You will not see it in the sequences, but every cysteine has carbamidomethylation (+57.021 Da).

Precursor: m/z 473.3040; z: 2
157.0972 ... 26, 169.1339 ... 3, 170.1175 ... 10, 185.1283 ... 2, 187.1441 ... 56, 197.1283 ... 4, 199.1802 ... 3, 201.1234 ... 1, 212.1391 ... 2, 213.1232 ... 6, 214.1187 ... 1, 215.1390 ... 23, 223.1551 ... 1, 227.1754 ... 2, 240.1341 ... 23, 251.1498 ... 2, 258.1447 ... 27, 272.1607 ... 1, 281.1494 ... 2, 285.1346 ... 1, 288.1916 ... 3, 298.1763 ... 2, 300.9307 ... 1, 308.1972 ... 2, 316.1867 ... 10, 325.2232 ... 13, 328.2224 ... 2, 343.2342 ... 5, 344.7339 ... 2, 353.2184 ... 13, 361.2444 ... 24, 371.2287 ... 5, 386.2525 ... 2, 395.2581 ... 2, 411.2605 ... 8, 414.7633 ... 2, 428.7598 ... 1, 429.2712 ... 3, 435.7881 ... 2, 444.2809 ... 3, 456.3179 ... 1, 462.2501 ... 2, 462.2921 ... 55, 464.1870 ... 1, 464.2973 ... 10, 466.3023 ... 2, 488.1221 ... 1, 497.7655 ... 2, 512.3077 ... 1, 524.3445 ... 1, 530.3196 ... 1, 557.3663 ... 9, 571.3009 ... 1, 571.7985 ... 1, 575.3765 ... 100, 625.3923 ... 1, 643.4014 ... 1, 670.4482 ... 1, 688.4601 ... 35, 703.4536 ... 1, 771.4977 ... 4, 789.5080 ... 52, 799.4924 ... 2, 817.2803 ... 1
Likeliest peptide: GVTLITK(hib)K 90%
PTMs: hydroxyisobutyrylation on K7
Calculated monoisotopic mass: 944.5906 Da
Matched intensity: 88%
Bond coverage: 6 of 7
Observed mass: 944.593 Da
Peak identities: y2 361.24; y3 462.29; y4 575.38; y4^2+ 288.19; y5 688.46; y5^2+ 344.73; y6 789.51; y6^2+ 395.26; b2 157.10; b3 258.14; b4 371.23; b7 799.49; y2-H2O 343.23; y3-H2O 444.28; y4-H2O 557.37; y5-H2O 670.45; y6-H2O 771.50; y6-H2O^2+ 386.25; y7-H2O^2+ 435.79; b3-H2O 240.13; b4-H2O 353.22; b5-H2O 466.30; prec-H2O^2+ 464.30; internal-TL-CO 187.14; internal-TL-H2O 197.13; internal-LI-CO 199.18; internal-VT 201.12; internal-TL 215.14; internal-LI 227.18; internal-TK(hib)-H2O 298.18; internal-TK(hib) 316.19; internal-TLI 328.22; internal-ITK(hib)-H2O 411.26; internal-ITK(hib) 429.27

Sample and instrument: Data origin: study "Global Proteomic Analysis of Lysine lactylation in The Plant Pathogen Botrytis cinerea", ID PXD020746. Conditions of this sample: organism: Botrytis cinerea; strain: B05.10; material: mycelium; genotype: wild type; medium: YEPD; extract: anti-lactyllysine enriched tryptic peptides. Enzyme: trypsin. Instrument and fragmentation method: Q Exactive HF, HCD.